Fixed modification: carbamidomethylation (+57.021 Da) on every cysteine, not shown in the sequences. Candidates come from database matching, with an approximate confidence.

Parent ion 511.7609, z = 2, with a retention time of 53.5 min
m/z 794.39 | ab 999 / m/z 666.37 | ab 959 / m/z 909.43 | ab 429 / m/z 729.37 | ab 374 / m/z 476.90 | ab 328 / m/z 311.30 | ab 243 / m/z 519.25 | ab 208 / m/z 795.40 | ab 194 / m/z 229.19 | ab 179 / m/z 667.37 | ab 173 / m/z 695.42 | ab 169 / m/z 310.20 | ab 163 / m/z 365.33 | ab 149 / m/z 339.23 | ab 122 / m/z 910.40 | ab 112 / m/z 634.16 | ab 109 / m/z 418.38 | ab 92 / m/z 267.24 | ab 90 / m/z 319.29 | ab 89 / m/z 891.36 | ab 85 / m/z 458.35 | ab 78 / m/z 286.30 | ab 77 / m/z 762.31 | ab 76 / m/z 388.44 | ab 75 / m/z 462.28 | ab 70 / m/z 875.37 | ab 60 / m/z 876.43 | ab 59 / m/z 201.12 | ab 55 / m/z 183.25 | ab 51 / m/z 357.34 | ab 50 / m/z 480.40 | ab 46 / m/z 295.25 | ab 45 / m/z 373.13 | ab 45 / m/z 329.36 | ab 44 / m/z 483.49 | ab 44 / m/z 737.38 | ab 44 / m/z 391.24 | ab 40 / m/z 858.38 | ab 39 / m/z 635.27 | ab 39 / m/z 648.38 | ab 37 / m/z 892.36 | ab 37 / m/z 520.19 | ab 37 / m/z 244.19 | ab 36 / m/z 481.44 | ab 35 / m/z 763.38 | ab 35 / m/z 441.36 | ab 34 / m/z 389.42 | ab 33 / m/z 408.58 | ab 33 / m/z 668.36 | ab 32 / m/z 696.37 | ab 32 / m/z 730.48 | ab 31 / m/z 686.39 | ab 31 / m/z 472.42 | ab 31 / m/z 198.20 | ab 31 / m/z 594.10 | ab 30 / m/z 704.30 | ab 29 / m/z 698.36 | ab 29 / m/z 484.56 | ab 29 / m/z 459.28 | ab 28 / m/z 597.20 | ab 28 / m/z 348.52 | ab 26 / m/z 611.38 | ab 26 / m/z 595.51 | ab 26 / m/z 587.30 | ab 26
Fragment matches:
- a2, 201.12
- b2, 229.19
- y2-H2O, 244.19
- b3, 286.30
- y3, 319.29
- a4, 329.36
- b4-H2O, 339.23
- b4, 357.34
- y4, 418.38
- y5, 519.25
- y5 isotope, 520.19
- b6-H2O, 587.30
- y6-H2O, 648.38
- y6, 666.37
- y6 isotope, 667.37
- b7-H2O, 686.39
- b7, 704.30
- y7, 737.38
- y8, 794.39
- y8 isotope, 795.40
- b9-H2O, 858.38
- y9-H2O, 891.36
- y9, 909.43
- y9 isotope, 910.40
Potential peptides:
- IDGAFTVGDK [0.99]
Mods: none
Calculated monoisotopic mass: 1021.5080 Da
Bonds covered: 7 of 9
Observed mass: 1021.507 Da

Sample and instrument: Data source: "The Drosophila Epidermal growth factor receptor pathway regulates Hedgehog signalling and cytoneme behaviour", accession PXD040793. Source organism: Drosophila melanogaster. Sample details: material: whole larvae; genotype: act-Gal4, Gal80ts > UAS-Ihog-RFP; treatment: RFP-Trap pull-down of Ihog-RFP; time: 18 h transgene expression; extract: RFP-Trap immunoprecipitate. Proteolytic enzyme: trypsin. Precursors were fragmented using CID; instrument: LTQ Orbitrap Velos. MS2 resolution: low (0.5 m/z tolerance).